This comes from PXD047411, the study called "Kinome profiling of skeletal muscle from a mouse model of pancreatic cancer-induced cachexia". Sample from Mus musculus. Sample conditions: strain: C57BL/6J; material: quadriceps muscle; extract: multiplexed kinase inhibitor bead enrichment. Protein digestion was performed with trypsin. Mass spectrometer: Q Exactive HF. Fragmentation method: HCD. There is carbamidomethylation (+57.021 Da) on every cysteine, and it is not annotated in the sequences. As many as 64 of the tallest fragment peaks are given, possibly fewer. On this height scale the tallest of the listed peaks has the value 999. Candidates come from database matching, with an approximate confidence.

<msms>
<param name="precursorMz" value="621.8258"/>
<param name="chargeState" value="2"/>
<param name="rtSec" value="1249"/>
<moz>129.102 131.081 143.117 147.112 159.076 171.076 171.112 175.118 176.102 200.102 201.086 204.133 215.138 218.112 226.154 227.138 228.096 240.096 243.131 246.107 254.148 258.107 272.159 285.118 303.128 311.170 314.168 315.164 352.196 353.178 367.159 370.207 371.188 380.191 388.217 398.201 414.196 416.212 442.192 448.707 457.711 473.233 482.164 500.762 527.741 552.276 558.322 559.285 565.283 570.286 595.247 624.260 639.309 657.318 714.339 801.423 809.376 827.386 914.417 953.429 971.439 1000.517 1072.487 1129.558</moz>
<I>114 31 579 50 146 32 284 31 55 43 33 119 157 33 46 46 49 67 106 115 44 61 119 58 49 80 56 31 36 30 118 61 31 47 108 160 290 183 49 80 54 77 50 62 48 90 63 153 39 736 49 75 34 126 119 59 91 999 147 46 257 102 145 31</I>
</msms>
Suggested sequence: IEAQNKPFD(-18.01)AK, 0.40
Peak annotations: 129.10: y1-H2O | 147.11: y1 | 215.14: a2 | 243.13: b2 | 314.17: b3 | 315.16: y3 | 500.76: y9 2+ | 559.29: y5 | 565.28: y10 2+ | 801.42: y7 | 1000.52: y9 | 1129.56: y10